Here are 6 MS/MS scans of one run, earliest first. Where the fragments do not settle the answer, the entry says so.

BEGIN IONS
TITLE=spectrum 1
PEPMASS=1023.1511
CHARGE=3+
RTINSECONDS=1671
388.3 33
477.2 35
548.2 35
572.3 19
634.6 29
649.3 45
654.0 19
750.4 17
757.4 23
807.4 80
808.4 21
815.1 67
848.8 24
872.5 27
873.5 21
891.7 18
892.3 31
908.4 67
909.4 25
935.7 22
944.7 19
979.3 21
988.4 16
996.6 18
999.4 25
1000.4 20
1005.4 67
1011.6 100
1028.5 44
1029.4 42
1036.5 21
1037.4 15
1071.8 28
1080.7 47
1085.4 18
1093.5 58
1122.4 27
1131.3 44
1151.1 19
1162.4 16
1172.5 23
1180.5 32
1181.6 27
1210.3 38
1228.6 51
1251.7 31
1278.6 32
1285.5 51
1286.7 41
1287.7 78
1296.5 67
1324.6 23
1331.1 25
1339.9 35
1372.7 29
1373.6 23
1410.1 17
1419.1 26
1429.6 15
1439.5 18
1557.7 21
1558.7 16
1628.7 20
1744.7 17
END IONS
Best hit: (tmt)-SAPSGQN(deam)GVGSLSGQADGSSGGATGTTASGTGR - good
Mods: a TMT 6/10/11-plex tag on the N-terminus and deamidation on N7
Bond coverage: 23 of 32
Assigned peaks:
477.2 y5
548.2 y6 +A
649.3 y7 +T
750.4 y8 +T
807.4 y9 +G
908.4 y10 +T
1036.5 y12 +GA
1093.5 y13 +G
1180.5 y14 +S
1324.6 y16 +GS
1439.5 y17 +D
848.8 y20++ +GQA
388.3 b2 +(tmt)-SA
572.3 b4 +PS
757.4 b6 +GQ
1028.5 b9 +N(deam)GV
1085.4 b10 +G
1172.5 b11 +S
1285.5 b12 +L
1372.7 b13 +S
1429.6 b14 +G
1557.7 b15 +Q
1628.7 b16 +A
815.1 b16++
944.7 b19++ +DGS
988.4 b20++ +S
1080.7 b23++ +GGA
1131.3 b24++ +T
1210.3 b26++ +GT
1296.5 b28++ +TA
1339.9 b29++ +S
1419.1 b31++ +GT
935.7 b19-H2O++
1251.7 b27-H2O++
872.5 b7 or b17++
891.7 y21++ or b18-H2O++
1410.1 b31-H2O++ or b31-NH3++
808.4 y9 iso1
909.4 y10 iso1
1037.4 y12 iso1
1181.6 y14 iso1
1286.7 b12 iso1
1373.6 b13 iso1
1558.7 b15 iso1

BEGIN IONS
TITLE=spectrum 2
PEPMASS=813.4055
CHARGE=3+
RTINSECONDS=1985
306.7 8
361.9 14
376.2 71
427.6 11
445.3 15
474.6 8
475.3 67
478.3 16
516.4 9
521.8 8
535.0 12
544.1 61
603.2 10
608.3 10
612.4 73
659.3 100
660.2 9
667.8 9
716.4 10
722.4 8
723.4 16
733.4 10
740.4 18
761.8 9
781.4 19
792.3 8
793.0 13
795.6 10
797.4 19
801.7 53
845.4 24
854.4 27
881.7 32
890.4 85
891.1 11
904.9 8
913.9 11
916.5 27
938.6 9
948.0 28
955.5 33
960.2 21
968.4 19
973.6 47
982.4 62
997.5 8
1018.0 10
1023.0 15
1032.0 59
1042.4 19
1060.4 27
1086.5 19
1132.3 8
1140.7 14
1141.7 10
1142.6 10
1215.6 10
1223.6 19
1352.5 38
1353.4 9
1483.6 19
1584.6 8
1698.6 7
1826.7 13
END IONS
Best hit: (tmt)-SQVN(deam)GEAGSYEMTNQHVK(tmt) - firm
Mods: a TMT 6/10/11-plex tag on the N-terminus, deamidation on N4 and a TMT 6/10/11-plex tag on K18
Bond coverage: 15 of 17
Assigned peaks:
376.2 y1 +K(tmt)
475.3 y2 +V
612.4 y3 +H
306.7 y3++
740.4 y4 +Q
854.4 y5 +N
427.6 y5++
955.5 y6 +T
478.3 y6++
1086.5 y7 +M
544.1 y7++
1215.6 y8 +E
608.3 y8++
761.8 y11++ +GSY
797.4 y12++ +A
890.4 y14++ +GE
948.0 y15++ +N(deam)
997.5 y16++ +V
445.3 b2 +(tmt)-SQ
659.3 b4 +VN(deam)
716.4 b5 +G
845.4 b6 +E
916.5 b7 +A
1060.4 b9 +GS
1223.6 b10 +Y
1352.5 b11 +E
1483.6 b12 +M
1584.6 b13 +T
793.0 b13++
1698.6 b14 +N
1826.7 b15 +Q
913.9 b15++
982.4 b16++ +H
1032.0 b17++ +V
722.4 y4-H2O
723.4 y4-NH3
938.6 y6-NH3
521.8 b9-H2O++
603.2 b10-H2O++
667.8 b11-H2O++
904.9 b15-H2O++
1023.0 b17-H2O++
516.4 a3
733.4 y10++ or b12-H2O++
973.6 b16-H2O++ or b8
660.2 b4 iso1
1353.4 b11 iso1

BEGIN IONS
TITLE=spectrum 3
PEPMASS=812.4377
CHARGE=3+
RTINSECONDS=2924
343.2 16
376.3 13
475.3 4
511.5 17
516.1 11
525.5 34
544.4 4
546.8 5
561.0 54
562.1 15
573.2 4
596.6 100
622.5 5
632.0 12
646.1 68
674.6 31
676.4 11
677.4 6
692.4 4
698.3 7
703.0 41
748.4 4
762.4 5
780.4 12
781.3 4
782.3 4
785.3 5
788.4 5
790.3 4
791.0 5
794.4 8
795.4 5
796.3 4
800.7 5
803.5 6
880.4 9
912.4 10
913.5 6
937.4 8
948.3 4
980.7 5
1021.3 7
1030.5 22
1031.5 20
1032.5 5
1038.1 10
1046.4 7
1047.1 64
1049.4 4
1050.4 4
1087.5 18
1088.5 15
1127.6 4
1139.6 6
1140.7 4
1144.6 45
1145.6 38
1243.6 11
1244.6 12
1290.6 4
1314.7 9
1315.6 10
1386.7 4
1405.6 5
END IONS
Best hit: (tmt)-LPPC(cam)ASGHAAVGGPQEN(deam)SVK(tmt) - tentative / (tmt)-LPPC(cam)ASGHAAVGGPQENSVK(tmt) as its M+1 isotope - speculative / (tmt)-LPPC(cam)ASGHAAVGGPQ(deam)ENSVK(tmt) - speculative
Assigned peaks for the first candidate:
376.3 y1 +K(tmt)
475.3 y2 +V
1088.5 y8
1145.6 y9 +G
1244.6 y10 +V
1315.6 y11 +A
762.4 y13++ +HA
791.0 y14++ +G
1047.1 y19++
343.2 b1 +(tmt)-L
912.4 b7
1049.4 b8 +H
525.5 b8++
561.0 b9++ +A
596.6 b10++ +A
1290.6 b11 +V
646.1 b11++
674.6 b12++ +G
703.0 b13++ +G
880.4 b16++ +PQE
937.4 b17++ +N(deam)
1030.5 b19++ +SV
544.4 y3-H2O
788.4 y5-H2O
1127.6 y9-H2O
1038.1 y19-H2O++
913.5 b7 iso1

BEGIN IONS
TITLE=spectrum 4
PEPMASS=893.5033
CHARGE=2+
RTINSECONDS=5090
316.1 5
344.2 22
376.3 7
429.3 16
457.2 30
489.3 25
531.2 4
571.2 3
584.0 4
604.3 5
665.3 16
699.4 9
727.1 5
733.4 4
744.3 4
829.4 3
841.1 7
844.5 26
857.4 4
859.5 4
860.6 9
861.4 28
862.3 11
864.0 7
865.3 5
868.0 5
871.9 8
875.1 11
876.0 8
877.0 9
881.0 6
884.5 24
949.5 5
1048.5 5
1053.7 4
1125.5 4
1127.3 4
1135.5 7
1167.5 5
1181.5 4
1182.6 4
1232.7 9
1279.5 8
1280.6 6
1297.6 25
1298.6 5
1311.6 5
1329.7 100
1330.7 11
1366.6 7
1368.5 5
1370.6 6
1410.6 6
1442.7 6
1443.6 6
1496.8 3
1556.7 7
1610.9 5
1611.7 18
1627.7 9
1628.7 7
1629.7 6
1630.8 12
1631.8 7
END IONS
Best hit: (tmt)-NIPPSVSEEDLK(tmt) - firm
Mods: a TMT 6/10/11-plex tag on the N-terminus and a TMT 6/10/11-plex tag on K12
Bond coverage: 10 of 11
Cleavage: one end was not made by the enzyme
Assigned peaks:
376.3 y1 +K(tmt)
489.3 y2 +L
604.3 y3 +D
733.4 y4 +E
949.5 y6 +SE
1048.5 y7 +V
1135.5 y8 +S
1232.7 y9 +P
1329.7 y10 +P
665.3 y10++
1442.7 y11 +I
344.2 b1 +(tmt)-N
457.2 b2 +I
1182.6 b9
1297.6 b10 +D
1410.6 b11 +L
844.5 y5-H2O
1311.6 y10-H2O
1279.5 b10-H2O
316.1 a1
429.3 a2
884.5 parent-H2O++
1298.6 b10 iso1
1330.7 y10 iso1
1443.6 y11 iso1

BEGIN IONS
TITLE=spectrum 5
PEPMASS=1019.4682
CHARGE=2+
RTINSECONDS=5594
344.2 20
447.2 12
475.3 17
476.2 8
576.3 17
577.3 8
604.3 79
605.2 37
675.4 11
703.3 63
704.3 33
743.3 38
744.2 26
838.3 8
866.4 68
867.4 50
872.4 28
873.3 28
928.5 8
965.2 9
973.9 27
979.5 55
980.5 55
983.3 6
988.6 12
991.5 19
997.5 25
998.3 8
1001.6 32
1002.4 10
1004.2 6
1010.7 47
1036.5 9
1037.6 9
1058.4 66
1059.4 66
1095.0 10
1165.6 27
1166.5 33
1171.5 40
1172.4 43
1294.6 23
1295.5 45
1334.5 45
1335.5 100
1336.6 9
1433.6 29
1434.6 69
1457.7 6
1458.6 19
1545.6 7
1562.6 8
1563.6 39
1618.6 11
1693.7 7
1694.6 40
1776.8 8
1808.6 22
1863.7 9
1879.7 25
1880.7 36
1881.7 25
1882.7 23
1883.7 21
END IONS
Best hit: (tmt)-NMEVYLGEEYC(cam)GTSR as its M+1 isotope - firm
Mods: a TMT 6/10/11-plex tag on the N-terminus and carbamidomethylation on C11
Bond coverage: 10 of 14
Assigned peaks:
743.3 y6
872.4 y7 +E
1058.4 y9 +GE
1171.5 y10 +L
1334.5 y11 +Y
1433.6 y12 +V
1562.6 y13 +E
1693.7 y14 +M
344.2 b1 +(tmt)-N
475.3 b2 +M
604.3 b3 +E
703.3 b4 +V
866.4 b5 +Y
979.5 b6 +L
1036.5 b7 +G
1165.6 b8 +E
1294.6 b9 +E
1457.7 b10 +Y
983.3 y8-H2O
1545.6 y13-NH3
447.2 a2
576.3 a3
675.4 a4
605.2 b3 iso1
704.3 b4 iso1

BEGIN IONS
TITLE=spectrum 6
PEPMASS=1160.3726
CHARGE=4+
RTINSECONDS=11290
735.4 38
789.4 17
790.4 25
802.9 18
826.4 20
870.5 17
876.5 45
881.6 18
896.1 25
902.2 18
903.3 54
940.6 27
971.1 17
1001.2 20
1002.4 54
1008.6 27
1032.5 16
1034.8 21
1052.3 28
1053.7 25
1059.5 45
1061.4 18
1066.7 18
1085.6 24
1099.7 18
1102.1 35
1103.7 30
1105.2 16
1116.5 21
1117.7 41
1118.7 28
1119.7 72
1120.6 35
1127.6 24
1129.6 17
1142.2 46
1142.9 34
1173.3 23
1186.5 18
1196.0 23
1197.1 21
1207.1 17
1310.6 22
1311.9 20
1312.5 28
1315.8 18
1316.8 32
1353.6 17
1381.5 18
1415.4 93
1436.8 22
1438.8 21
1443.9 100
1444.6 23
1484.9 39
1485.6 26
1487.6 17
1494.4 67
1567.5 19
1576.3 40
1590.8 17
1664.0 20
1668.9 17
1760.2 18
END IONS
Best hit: (tmt)-LAELNSYVPVTAYTGPLVEDFLSGFQVVVLTNTPLEDQLR as its M+1 isotope - good
Mods: a TMT 6/10/11-plex tag on the N-terminus
Bond coverage: 12 of 39
Assigned peaks:
870.5 y7
1085.6 y9 +NT
1186.5 y10 +T
1008.6 y18++
1196.0 y21++ +DFL
1310.6 y23++ +VE
1415.4 y25++ +PL
1443.9 y26++ +G
1494.4 y27++ +T
1576.3 y28++ +Y
1760.2 y32++
1119.7 b8
1315.8 b10 +PV
1311.9 b22++
1120.6 b8 iso1

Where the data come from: The sample comes from Homo sapiens. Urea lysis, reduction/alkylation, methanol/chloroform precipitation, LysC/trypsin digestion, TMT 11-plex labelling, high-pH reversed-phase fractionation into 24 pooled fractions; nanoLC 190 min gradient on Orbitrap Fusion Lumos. Conditions of this sample: run type: fraction series; strain: Jurkat; material: cells; health: T-cell acute lymphoblastic leukemia cell line; time: 4 hours; tmt channels: vehicle (DMSO) x3, ALV1 1 µM, ALV2 1 µM; fraction: 5. Protease: trypsin. Instrument: Orbitrap Fusion Lumos (fragmentation by CID). Fragments were measured at unit resolution, so match them within 0.5 m/z.